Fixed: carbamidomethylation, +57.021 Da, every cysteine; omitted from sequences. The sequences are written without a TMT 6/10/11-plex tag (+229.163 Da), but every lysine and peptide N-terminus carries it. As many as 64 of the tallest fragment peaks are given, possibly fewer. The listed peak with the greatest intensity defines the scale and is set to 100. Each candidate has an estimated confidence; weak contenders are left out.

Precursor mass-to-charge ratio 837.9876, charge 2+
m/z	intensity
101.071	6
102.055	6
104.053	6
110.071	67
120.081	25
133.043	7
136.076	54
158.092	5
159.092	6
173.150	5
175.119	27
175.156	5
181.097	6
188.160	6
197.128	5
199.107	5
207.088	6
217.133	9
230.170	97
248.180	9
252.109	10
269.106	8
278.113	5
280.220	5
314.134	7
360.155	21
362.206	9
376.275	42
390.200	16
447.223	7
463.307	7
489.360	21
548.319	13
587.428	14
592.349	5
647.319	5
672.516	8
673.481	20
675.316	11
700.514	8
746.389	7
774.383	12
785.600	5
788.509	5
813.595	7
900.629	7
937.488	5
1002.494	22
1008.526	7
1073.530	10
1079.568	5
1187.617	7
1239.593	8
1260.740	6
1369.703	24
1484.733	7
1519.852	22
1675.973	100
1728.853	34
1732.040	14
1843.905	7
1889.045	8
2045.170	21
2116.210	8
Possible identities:
- CGPMVLDALIK [high]
Modifications: only the fixed ones; Precursor mass error: -0.5 ppm; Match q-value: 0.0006; Observed mass: 1673.961 Da; Residues whose order the peaks leave open: P3-M4
Assignments:
y1 +K 376.275
y2 +I 489.360
y4 +AL 673.481
y5 +D 788.509
b1 +C 390.200
b2 +G 447.223
b4 +PM 675.316
b5 +V 774.383
b7 +LD 1002.494
b8 +A 1073.530
a1 362.206
a4 647.319
a5 746.389
imm. M 104.053
imm. C(cam) 133.043
intact tag 230.170

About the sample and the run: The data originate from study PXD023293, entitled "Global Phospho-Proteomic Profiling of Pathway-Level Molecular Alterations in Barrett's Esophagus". Organism: Homo sapiens. Experimental condition: material: esophageal biopsy; multiplexed: Barrett's esophagus, paired adjacent normal and non-Barrett's control biopsies. Protein cleavage by trypsin. MS instrument: Q Exactive HF-X. Multiply charged fragments may be listed at their singly charged m/z, since the data were charge-deconvoluted.